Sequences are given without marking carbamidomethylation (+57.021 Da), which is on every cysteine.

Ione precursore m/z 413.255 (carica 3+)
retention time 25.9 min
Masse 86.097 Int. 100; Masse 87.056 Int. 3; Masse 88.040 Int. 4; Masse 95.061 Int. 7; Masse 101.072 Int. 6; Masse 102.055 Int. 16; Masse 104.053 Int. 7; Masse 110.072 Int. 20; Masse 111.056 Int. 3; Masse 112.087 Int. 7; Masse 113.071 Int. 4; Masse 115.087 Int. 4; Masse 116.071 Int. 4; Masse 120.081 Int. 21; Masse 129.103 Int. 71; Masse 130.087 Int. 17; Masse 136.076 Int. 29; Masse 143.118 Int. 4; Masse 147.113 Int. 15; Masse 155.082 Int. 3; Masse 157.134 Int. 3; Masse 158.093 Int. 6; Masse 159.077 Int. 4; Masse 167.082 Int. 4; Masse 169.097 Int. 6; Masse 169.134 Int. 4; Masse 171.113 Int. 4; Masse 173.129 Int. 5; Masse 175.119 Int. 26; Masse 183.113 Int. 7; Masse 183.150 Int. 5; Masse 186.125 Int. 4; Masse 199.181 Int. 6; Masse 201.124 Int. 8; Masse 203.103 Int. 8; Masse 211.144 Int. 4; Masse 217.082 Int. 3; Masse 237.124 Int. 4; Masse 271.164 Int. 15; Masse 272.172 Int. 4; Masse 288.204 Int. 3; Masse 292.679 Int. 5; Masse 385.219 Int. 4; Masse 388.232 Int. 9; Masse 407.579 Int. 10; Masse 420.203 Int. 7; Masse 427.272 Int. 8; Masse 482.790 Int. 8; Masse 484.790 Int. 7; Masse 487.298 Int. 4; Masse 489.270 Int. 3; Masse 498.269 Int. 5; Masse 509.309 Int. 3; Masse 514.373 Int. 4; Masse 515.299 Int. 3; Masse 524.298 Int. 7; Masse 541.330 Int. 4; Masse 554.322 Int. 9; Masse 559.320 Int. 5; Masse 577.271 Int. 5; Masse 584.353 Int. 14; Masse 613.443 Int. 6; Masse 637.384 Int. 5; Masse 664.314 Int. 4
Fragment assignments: [(175.119, "y(1) +R"), (388.232, "y(3) +NV"), (487.298, "y(4) +V"), (584.353, "y(5) +P"), (292.679, "y(5)^2+"), (427.272, "y(7)^2+ +RL"), (484.790, "y(8)^2+ +D"), (385.219, "b(3) +IRD"), (541.330, "b(4) +R"), (271.164, "b(4)^2+"), (482.790, "b(8)^2+"), (158.093, "y(1)-NH3"), (554.322, "y(9)-NH3^2+"), (524.298, "b(4)-NH3"), (637.384, "b(5)-NH3"), (407.579, "precursor-NH3^3+"), (86.097, "imm(L/I)"), (87.056, "imm(N)"), (88.040, "imm(D)"), (112.087, "imm(R-NH3)")]
Top candidate: IRDRLPVNVR
Confidence: near certain
Modified residues: none
Elemental formula: C53H96N20O14
Monoisotopic mass: 1236.7415 Da
Bond coverage: 8 of 9
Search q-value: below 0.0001

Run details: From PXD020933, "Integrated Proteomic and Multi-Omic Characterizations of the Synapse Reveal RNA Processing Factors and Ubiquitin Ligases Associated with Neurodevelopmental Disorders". Species listed for the study: Homo sapiens and Mus musculus. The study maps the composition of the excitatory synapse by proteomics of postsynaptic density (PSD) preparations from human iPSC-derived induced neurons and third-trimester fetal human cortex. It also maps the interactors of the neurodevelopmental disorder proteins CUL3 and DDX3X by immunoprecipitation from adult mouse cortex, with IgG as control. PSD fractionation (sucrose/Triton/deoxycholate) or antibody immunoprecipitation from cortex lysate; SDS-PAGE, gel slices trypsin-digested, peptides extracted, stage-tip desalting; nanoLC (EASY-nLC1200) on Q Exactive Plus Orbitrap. Protease used: trypsin. MS2 fragmentation method: HCD.